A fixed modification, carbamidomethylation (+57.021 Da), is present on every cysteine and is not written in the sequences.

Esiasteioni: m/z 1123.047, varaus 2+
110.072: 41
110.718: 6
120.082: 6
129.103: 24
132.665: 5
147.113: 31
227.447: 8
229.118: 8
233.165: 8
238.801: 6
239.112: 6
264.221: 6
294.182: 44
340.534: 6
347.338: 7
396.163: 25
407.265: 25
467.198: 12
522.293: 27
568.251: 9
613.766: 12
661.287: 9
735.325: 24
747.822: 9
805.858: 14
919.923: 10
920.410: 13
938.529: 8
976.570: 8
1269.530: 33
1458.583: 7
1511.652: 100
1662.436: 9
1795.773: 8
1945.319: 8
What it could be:
#1 [+43.0058]-NTHATTHNAYDLEVIDIFK: 80%
#2 something else: 20%
Fragment ions: y1 at 147.113; y2 at 294.182; y3 at 407.265; y4 at 522.293; y8 at 976.570; b3 at 396.163; b4 at 467.198; b5 at 568.251; b8 at 920.410; b11 at 1269.530; b13 at 1511.652; b14(2+) at 805.858; b16(2+) at 919.923; y1-H2O at 129.103; b13-NH3(2+) at 747.822; internal DL at 229.118; internal TH at 239.112; imm(H) at 110.072; imm(F) at 120.082

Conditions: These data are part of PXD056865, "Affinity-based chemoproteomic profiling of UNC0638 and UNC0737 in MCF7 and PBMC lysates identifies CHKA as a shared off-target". The sample originates from Homo sapiens. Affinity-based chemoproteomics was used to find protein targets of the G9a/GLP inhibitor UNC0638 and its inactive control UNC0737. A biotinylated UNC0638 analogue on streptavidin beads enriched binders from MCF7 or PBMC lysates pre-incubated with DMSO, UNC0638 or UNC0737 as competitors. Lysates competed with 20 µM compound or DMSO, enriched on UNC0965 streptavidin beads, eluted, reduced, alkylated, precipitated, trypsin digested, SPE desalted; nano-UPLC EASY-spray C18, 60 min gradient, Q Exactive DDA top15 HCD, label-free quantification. Conditions of this sample: strain: MCF7; material: whole cell lysate; extract: affinity pull-down on immobilised UNC0965 (biotinylated UNC0638). The proteins underwent trypsin digestion. MS used: Q Exactive. Fragment m/z values are singly charged equivalents where a charge could be assigned, and as recorded otherwise.